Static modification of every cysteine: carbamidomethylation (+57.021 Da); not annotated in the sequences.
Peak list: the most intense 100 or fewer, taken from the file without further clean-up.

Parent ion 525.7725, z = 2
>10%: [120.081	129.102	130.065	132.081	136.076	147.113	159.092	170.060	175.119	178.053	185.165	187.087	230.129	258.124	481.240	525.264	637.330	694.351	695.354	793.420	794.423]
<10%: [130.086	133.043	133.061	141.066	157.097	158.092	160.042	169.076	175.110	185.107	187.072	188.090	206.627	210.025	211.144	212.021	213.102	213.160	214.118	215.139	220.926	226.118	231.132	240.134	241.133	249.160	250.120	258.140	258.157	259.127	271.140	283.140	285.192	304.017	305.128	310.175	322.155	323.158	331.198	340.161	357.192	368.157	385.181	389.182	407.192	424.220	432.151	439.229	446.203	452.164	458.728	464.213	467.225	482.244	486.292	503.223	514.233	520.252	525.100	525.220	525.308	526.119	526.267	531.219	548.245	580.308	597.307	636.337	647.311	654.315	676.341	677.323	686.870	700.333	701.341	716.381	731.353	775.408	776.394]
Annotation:
y(1)	147.113
y(2)	310.175
y(3)	424.220
y(4)	481.240
y(5)	580.308
y(6)	637.330
y(7)	694.351
y(8)	793.420
b(2)	258.124
b(3)	357.192
y(1)-H2O	129.102
y(1)-NH3	130.086
y(3)-NH3	407.192
y(4)-NH3	464.213
y(7)-NH3	677.323
y(8)-NH3	776.394
a(2)	230.129
internal VG	157.097
internal VGG	214.118
internal VGN	271.140
imm Y	136.076
imm W	159.092
a(2) iso1	231.132
b(2) iso1	259.127
y(4) iso1	482.244
y(7) iso1	695.354
y(8) iso1	794.423
Match: AWVGGVGNYK
ID confidence: high, 99%
Modifications: none
Explained intensity: 53%
Protein match: Branched-chain-amino-acid aminotransferase, mitochondrial (BCAT2, O15382)
Species: Homo sapiens
Precursor neutral mass: 1049.530 Da
Order not shown by the fragments: A1-W2

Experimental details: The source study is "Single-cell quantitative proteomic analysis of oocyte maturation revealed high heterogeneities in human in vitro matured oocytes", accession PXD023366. Sample species: Homo sapiens. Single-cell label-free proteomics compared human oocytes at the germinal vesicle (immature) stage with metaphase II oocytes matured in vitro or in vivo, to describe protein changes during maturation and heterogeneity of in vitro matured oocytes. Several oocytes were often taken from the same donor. Single oocytes lysed in RapiGest, reduced with DTT, alkylated with iodoacetamide, digested with trypsin, desalted on StageTips; label-free LC-MS/MS on a Q Exactive HF. Conditions of this sample: material: oocyte (single cell); time: germinal vesicle stage; treatment: none (immature). The protein sample was treated with trypsin for digestion. Instrument used: Q Exactive HF. Fragmentation used: HCD.